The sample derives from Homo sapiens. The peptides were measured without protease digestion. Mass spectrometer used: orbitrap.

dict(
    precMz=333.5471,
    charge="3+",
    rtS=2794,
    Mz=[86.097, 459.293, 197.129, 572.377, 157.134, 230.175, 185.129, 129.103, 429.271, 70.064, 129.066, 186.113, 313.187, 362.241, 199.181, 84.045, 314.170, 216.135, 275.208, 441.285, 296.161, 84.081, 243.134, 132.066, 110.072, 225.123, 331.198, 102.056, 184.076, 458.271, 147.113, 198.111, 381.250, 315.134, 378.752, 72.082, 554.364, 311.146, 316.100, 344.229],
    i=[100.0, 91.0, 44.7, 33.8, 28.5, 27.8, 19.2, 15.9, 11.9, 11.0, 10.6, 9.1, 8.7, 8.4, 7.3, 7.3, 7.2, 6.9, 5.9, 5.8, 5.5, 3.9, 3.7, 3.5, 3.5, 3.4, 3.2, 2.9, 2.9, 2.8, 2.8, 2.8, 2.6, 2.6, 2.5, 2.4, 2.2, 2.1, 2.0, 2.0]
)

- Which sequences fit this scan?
  EIAIIPSKK, probability 99%

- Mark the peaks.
  y1 147.113, y2 275.208, y3 362.241, y4 459.293, y5 572.377, y7 2+ 378.752, b2 243.134, b3 314.170, y1-H2O 129.103, y3-H2O 344.229, y4-H2O 441.285, y5-H2O 554.364, b2-H2O 225.123, b3-H2O 296.161, a1 102.056, int. IA-CO 157.134, int. IA 185.129, int. SK 216.135, int. PSK 313.187, imm(P) 70.064, imm(E-H2O) 84.045, imm(K-NH3) 84.081, imm(L/I) 86.097